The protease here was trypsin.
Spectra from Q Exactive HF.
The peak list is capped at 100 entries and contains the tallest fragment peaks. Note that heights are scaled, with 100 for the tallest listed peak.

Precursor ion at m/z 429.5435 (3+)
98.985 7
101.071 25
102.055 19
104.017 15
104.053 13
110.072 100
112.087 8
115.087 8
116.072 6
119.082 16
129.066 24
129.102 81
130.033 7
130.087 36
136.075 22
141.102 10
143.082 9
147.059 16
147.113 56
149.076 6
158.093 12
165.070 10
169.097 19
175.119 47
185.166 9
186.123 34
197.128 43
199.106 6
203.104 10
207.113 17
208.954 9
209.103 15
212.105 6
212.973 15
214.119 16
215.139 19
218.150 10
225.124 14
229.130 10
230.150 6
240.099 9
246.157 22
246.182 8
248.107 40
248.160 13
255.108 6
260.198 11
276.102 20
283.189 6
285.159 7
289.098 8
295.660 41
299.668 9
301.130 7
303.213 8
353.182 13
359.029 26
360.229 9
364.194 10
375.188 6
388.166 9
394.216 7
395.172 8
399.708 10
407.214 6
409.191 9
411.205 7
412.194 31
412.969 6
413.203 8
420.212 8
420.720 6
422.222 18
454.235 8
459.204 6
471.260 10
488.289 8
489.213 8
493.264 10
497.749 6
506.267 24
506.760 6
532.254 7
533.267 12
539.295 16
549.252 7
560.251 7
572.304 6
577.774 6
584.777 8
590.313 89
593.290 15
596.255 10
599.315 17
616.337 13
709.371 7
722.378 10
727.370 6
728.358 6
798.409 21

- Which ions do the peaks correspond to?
  y1+ +K 147.11
y2+ +T 248.16
y4+ +SS 422.22
y5+ +A 493.26
y6+ +P 590.31
y6++ 295.66
y7+ +H 727.37
y7++ 364.19
y8+ +A 798.41
y8++ 399.71
y10++ +NV 506.27
y11++ +C(pam) 593.29
b2+ +TC(pam) 276.10
b4+ +NV 489.21
b5+ +A 560.25
y1-H2O+ 129.10
y1-NH3+ 130.09
y2-H2O+ 230.15
y2-NH3++ 116.07
y4-NH3++ 203.10
y6-H2O+ 572.30
y7-H2O+ 709.37
y10-NH3++ 497.75
y11-NH3++ 584.78
a2+ 248.11
a5+ 532.25
int. C(pam)NV 388.17
int. C(pam)NVA 459.20
Imm-H 110.07

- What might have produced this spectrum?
  - TC(pam)NVAHPASSTK [high]

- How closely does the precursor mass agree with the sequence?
  Compared with the calculated m/z (429.5434), the error amounts to +0.1 ppm.